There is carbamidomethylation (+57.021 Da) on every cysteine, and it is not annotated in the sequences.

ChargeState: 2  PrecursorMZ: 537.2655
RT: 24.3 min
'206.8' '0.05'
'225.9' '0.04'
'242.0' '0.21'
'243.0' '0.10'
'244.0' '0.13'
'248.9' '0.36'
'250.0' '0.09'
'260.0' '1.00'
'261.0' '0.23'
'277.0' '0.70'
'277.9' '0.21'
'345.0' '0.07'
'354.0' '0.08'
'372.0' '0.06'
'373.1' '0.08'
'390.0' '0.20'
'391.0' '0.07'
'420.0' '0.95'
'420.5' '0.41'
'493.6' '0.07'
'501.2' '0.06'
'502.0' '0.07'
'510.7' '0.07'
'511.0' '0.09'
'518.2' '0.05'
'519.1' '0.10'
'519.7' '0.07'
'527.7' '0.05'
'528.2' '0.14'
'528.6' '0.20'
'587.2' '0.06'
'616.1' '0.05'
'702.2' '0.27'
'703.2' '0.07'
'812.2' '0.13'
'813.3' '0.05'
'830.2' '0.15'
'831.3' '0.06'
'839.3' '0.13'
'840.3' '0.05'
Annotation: {"244.0": "y2", "587.2": "y5", "702.2": "y6", "839.3": "y7", "420.0": "y7++", "493.6": "y8++", "372.0": "b3", "616.1": "b5", "830.2": "b7", "225.9": "y2-H2O", "354.0": "b3-H2O", "812.2": "b7-H2O", "206.8": "a2", "528.2": "prec-H2O++", "703.2": "y6 isotope", "813.3": "b7-H2O isotope", "831.3": "b7 isotope", "840.3": "y7 isotope"}
Best candidate: SFHDETLPK - high, 99%
Mods: none
Elemental formula: C48H72N12O16
Theoretical neutral mass: 1072.5189 Da
Error: -2.3 ppm
Share of listed intensity explained: 36%
Backbone bonds with an ion: 6 of 8
Observed mass: 1072.516 Da

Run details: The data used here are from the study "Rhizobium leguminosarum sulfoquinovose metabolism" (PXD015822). The sample comes from Rhizobium cf. leguminosarum. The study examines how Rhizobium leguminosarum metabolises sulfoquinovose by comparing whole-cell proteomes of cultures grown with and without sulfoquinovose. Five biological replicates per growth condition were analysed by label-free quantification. The sample: material: whole cell lysate; treatment: sulfoquinovose. Digestion protease: trypsin. Instrument and fragmentation method: LTQ Orbitrap Elite, CID. Fragment tolerance: 0.5 m/z.